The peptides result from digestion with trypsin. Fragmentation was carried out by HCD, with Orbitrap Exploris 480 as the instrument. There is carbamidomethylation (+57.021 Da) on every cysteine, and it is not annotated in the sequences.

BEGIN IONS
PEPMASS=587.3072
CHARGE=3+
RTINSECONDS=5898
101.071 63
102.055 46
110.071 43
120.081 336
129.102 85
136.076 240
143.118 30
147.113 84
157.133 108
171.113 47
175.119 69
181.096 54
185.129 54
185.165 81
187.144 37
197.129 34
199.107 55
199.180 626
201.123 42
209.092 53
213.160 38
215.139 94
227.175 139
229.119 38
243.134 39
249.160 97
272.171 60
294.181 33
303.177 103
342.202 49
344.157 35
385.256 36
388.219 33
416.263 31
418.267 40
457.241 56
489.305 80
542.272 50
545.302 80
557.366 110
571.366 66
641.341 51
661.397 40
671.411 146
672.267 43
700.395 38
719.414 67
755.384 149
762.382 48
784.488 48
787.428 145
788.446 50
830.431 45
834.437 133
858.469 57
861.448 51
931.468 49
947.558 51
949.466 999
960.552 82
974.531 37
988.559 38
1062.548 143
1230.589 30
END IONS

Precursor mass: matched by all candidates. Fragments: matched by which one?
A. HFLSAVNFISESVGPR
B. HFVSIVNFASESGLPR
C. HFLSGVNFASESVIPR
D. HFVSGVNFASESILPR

Candidate C: HFLSGVNFASESVIPR.

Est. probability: 99%
Explained peaks:
- 102.055: E immonium
- 110.071: H immonium
- 120.081: F immonium
- 175.119: y1
- 272.171: y2
- 385.256: y3
- 542.272: b5
- 641.341: b6
- 700.395: y6
- 755.384: b7
- 787.428: y7
- 858.469: y8